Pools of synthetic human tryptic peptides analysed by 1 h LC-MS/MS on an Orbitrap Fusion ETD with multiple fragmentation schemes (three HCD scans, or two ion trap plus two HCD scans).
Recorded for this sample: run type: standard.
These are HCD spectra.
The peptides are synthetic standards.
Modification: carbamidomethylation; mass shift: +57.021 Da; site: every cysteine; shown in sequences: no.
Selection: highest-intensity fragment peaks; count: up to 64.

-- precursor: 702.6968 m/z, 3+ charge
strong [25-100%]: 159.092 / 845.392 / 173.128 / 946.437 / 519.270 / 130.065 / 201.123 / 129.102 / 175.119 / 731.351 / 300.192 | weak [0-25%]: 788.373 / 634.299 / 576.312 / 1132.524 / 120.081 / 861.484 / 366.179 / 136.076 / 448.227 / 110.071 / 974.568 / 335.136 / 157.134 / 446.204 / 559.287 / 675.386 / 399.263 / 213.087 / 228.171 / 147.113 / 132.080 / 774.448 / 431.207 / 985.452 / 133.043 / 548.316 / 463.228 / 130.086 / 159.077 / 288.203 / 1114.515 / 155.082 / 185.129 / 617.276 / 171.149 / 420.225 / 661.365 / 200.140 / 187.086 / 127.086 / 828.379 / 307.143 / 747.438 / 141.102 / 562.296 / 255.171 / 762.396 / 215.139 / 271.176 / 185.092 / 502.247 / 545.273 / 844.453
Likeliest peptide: SIVVKGYNIWTGGPDACLR
Est. probability: 99%
PTMs: only the fixed ones
Intensity explained: 72%
Peak assignments: 127.086: internal GP-CO | 133.043: immonium C(cam) | 136.076: immonium Y | 155.082: internal GP | 159.077: internal TG | 159.092: immonium W | 173.128: a2 | 175.119: y1 | 185.092: internal PD-CO | 201.123: b2 | 213.087: internal PD | 228.171: internal VK | 271.176: y2-NH3 | 288.203: y2 | 300.192: b3 | 335.136: internal GYN | 366.179: y6^2 | 399.263: b4 | 431.207: y3-NH3 | 463.228: internal KGYN | 502.247: y4-NH3 | 519.270: y4 | 617.276: y5-NH3 | 634.299: y5 | 731.351: y6 | 747.438: b7 | 788.373: y7 | 844.453: b8-NH3 | 845.392: y8 | 861.484: b8 | 946.437: y9 | 974.568: b9 | 1114.515: y10-H2O | 1132.524: y10